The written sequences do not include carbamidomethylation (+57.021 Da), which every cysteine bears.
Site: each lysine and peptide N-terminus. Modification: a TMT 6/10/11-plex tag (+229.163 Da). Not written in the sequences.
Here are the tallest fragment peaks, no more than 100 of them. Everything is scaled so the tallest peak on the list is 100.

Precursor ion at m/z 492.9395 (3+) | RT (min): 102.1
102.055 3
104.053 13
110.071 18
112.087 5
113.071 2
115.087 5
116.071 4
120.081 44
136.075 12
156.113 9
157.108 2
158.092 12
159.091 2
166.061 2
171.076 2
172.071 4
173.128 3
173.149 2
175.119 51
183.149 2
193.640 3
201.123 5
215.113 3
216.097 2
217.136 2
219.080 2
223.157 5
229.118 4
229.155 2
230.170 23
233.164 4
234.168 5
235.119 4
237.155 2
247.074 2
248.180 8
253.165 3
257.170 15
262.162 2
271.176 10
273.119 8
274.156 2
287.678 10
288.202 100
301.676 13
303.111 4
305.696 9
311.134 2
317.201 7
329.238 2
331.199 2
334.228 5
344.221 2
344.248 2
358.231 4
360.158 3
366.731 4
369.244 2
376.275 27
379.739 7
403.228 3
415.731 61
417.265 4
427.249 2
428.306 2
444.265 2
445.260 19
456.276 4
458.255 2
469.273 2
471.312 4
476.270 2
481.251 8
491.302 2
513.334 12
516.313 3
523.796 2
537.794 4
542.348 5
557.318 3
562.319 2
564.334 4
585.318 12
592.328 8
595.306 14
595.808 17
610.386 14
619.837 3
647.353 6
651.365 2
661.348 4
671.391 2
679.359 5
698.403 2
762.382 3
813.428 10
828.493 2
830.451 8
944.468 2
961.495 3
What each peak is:
  175.119 y1
  288.202 y2
  403.228 y3
  516.313 y4
  647.353 y5
  762.382 y6
  193.640 b1^2+
  237.155 b2^2+
  301.676 b3^2+
  830.451 b5
  415.731 b5^2+
  961.495 b6
  481.251 b6^2+
  537.794 b7^2+
  595.306 b8^2+
  157.108 y1-H2O
  158.092 y1-NH3
  271.176 y2-NH3
  456.276 b2-NH3
  585.318 b3-NH3
  698.403 b4-NH3
  813.428 b5-NH3
  944.468 b6-NH3
  201.123 internal LD-CO
  219.080 internal DM-CO
  229.118 internal LD
  247.074 internal DM
  360.158 internal LDM
  102.055 immonium E
  104.053 immonium M
  112.087 immonium R-NH3
  230.170 cleaved tag
  595.808 b8^2+ M+1
Potential peptides:
1) RSELDMLDIR (confident, 99%)
Modified residues: only the fixed ones
Formula: C59[13C]4H110N17[15N]O20S
Theoretical neutral mass: 1475.7969 Da
Cleavages seen: 9 of 9
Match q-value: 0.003
Measured neutral mass: 1475.797 Da
Peptide ends: one end was not made by the enzyme
Residues whose order the peaks leave open: none

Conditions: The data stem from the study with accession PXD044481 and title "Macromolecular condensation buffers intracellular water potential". Sample from Mus musculus. The sample: material: primary lung fibroblasts; tmt channels: control, hypoosmotic, hyperosmotic, low temperature, high temperature (duplicates) mixed in one run. Protein cleavage by trypsin. Spectra were acquired by HCD fragmentation; the instrument was Q Exactive.